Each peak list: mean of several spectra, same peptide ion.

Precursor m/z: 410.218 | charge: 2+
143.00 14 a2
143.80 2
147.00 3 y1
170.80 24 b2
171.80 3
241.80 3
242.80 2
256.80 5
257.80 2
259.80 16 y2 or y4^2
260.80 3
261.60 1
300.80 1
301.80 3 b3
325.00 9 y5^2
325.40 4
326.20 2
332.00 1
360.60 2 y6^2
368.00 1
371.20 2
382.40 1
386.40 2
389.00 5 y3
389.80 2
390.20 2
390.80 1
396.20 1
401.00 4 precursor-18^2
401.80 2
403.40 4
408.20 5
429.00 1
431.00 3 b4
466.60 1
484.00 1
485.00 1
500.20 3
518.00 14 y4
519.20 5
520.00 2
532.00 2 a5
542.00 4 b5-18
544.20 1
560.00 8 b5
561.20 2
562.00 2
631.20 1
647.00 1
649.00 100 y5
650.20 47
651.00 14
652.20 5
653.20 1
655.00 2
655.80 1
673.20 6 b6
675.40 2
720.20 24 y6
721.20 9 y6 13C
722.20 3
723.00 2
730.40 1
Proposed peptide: VAMEEIK
Confidence in the match: secure
Modifications: none
Elemental formula: C35H62N8O12S
Theoretical neutral mass: 818.4208 Da
Bond coverage: 6 of 6
Residues the ladder does not order: none

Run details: The biological source of the sample is Danio rerio. Fragmentation was carried out by CID. Fragment tolerance: 0.5 m/z.